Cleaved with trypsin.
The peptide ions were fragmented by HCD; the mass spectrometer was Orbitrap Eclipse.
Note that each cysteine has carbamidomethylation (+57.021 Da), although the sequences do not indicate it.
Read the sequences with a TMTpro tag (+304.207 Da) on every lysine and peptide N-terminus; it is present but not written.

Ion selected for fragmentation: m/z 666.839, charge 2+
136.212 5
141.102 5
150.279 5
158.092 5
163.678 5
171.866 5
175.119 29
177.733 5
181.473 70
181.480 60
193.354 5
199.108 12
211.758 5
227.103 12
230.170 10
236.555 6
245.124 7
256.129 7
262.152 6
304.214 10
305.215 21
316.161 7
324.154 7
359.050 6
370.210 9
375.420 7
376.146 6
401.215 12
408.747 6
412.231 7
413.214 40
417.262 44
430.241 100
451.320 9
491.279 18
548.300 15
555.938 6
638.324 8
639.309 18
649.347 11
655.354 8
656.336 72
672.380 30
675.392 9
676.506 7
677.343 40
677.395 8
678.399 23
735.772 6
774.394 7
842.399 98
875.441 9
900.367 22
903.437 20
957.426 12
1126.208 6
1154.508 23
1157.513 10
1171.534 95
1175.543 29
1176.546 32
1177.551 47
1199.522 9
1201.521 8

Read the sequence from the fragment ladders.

Precursor m/z = 666.839, charge = 2+, neutral mass = 1331.663 Da.

y ions: C-terminus first, starting mass water plus a proton (19.018):
y1 175.119: +156.101 = R
y2 262.152: +87.033 = S
y4 430.241: +168.089 = perhaps A + P (order unknown)
y6 656.336: +226.095 = perhaps E + P (order unknown)
y? 842.399: +186.063 = perhaps W, or A + D, or E + G (order unknown)
y? 957.426: +115.027 = D
MH+ minus the last y ion: 375.24 = A with the terminal +304.21

With a proton (1.007) as the starting point, the b ladder from the N-terminus reads:
b? 491.279: +490.272 = perhaps W, or A + D, or E + G, after taking off the terminal +304.21 (order unknown)
b? 548.300: +57.021 = G
b? 677.343: +129.043 = E
b? 774.394: +97.051 = P
b? 903.437: +129.043 = E

Result: ADGEPE[168.089 Da]SR, incomplete where a mass is shown.

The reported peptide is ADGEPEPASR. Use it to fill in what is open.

- PA: calculated 168.090, observed 168.089
The whole peptide comes to 1331.664 Da, against 1331.663 measured.

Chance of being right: 0.99
What each peak is: y1 (175.119), y2 (262.152), y4 (430.241), y6 (656.336), y8 (842.399), y9 (957.426), b2 (491.279), b3 (548.300), b4 (677.343), b5 (774.394), b6 (903.437), y1-NH3 (158.092), y2-NH3 (245.124), y3-NH3 (316.161), y4-H2O (412.231), y4-NH3 (413.214), y6-H2O (638.324), y6-NH3 (639.309), a4 (649.347), a6 (875.441), internal-EP-CO (199.108), internal-EP (227.103), internal-PAS (256.129), internal-PEP (324.154), tag ion (305.215)